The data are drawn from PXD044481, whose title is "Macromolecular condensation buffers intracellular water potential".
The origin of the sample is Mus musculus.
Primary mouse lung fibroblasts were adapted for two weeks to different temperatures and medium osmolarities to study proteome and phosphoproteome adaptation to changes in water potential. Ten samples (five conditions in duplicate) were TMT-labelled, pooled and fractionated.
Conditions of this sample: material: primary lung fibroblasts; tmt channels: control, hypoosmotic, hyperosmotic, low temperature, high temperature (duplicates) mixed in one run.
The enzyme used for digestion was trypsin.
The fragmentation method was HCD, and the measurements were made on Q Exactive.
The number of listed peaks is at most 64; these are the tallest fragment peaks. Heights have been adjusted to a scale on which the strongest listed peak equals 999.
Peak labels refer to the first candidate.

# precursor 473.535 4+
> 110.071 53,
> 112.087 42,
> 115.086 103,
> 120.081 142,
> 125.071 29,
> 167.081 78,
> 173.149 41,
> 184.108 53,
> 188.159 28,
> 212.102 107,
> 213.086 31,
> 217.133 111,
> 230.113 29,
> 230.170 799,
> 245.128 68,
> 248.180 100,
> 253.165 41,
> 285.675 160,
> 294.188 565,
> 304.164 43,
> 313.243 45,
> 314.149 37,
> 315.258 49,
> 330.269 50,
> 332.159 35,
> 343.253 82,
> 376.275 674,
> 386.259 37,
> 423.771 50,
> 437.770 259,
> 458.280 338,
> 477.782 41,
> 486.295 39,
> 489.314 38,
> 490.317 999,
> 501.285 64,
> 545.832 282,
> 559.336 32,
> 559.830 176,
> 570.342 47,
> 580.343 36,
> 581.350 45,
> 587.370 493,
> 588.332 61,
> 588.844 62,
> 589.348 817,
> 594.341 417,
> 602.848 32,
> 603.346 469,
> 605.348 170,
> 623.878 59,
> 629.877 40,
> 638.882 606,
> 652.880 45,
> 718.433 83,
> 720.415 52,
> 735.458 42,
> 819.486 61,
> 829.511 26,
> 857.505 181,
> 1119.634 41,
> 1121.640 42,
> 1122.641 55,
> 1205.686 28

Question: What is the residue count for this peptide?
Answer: The peptide has 12 residues.

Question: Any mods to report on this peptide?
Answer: Yes, it is modified: a TMT 6/10/11-plex tag on the N-terminus and a TMT 6/10/11-plex tag on K12.

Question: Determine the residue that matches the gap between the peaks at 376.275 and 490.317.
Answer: That is a gap of 114.042, so it matches asparagine (N) (residue mass 114.043).

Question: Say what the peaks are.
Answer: 376.275 is y1, 490.317 is y2, 587.370 is y3, 294.188 is y3(2+), 343.253 is b1, 458.280 is b2, 605.348 is b3, 718.433 is b4, 437.770 is b5(2+), 486.295 is b6(2+), 559.830 is b7(2+), 1205.686 is b8, 603.346 is b8(2+), 652.880 is b9(2+), 570.342 is y3-NH3, 285.675 is y3-NH3(2+), 857.505 is b5-NH3, 477.782 is b6-NH3(2+), 594.341 is b8-H2O(2+), 315.258 is a1, 184.108 is PN-CO internal, 212.102 is PN internal, 217.133 is PF-CO internal, 245.128 is PF internal, 314.149 is PFS-H2O internal, 332.159 is PFS internal, 112.087 is imm(R-NH3), 120.081 is imm(F), 230.170 is whole tag

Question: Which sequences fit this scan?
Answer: (+229.16)-LDFLRPFSVPNK(+229.16)
Posterior probability: 99%

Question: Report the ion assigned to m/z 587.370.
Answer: The signal at m/z 587.370 corresponds to y3, namely the last 3 residues (PNK), charge 1+.

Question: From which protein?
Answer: Proteasome subunit beta type-7 (Psmb7, P70195), residues 226 to 237.

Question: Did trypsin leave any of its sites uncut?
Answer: It has none.

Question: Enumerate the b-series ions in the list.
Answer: b1, b2, b3, b4, b5, b6, b7, b8 and b9.